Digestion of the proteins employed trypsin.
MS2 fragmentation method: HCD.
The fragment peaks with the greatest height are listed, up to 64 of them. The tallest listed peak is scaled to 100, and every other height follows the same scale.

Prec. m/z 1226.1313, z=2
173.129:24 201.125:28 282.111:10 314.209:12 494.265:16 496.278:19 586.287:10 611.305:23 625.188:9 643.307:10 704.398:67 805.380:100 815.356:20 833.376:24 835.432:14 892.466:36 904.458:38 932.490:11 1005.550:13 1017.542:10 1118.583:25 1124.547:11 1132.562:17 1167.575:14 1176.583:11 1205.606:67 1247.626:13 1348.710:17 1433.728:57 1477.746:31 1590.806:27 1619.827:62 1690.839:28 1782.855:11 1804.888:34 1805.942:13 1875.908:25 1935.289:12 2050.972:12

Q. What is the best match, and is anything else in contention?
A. TVISPDTFIETNQIGMPIEFAK, probability 0.99

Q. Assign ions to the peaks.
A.
704.398  y6
892.466  y8
1477.746  y13
201.125  b2
173.129  a2
1348.710  y12
494.265  y4
1005.550  y9
314.209  b3